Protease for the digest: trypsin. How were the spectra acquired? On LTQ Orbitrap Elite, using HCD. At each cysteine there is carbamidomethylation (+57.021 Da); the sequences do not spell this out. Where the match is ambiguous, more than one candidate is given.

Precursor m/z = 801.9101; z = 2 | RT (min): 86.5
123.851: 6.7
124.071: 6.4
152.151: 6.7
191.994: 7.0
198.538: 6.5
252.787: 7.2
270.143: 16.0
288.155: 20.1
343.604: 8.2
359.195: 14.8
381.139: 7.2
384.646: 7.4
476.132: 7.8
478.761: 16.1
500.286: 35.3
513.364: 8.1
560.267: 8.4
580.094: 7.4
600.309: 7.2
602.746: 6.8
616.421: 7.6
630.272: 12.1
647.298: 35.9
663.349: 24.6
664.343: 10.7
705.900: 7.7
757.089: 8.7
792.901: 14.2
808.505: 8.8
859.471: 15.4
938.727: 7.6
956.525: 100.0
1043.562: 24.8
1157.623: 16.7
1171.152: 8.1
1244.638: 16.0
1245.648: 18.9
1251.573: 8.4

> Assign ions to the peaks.
270.143 b3-H2O+; 288.155 b3+; 359.195 b4+; 478.761 y7++; 500.286 y3+; 560.267 b6+; 630.272 b7-NH3+; 647.298 b7+; 663.349 y4+; 792.901 p-H2O++; 859.471 y6+; 956.525 y7+; 1043.562 y8+; 1244.638 y10+; 1245.648 y10+ 13C

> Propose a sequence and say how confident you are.
SSLASNSPPVYPK[Succinyl]R
Confidence in the match: confident, 99%

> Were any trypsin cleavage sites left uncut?
Zero.

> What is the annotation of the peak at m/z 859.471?
At m/z 859.471: y6+, corresponding to the last 6 residues (PVYPKR), charge 1+.